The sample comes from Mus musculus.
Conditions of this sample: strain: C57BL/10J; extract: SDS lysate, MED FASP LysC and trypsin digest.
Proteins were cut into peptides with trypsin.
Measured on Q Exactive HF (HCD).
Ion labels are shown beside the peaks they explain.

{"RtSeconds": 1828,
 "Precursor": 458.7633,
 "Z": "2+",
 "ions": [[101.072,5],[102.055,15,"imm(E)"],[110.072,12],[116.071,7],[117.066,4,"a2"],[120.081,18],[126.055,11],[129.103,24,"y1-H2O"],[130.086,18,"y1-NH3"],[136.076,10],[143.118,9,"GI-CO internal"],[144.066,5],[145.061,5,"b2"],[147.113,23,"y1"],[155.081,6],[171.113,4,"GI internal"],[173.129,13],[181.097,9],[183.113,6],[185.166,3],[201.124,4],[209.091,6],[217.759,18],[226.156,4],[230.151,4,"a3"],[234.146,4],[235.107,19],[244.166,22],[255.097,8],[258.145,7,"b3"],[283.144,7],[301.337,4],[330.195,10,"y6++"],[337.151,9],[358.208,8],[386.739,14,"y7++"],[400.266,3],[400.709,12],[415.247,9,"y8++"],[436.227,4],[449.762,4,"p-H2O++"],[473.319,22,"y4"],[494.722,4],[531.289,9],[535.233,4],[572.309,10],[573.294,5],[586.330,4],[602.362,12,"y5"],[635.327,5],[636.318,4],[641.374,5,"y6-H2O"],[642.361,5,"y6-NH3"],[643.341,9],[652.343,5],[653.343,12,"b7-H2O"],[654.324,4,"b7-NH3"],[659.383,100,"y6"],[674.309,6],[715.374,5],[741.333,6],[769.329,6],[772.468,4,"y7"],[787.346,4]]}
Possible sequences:
* SGIGEARVK, 0.99
Mods: none | Elemental formula: C38H69N13O13 | Theoretical neutral mass: 915.5138 Da | Precursor error: -1.9 ppm | Precursor neutral mass: 915.512 Da | Cleavage: one end was not made by the enzyme | Stretches of unproven order: A6-V8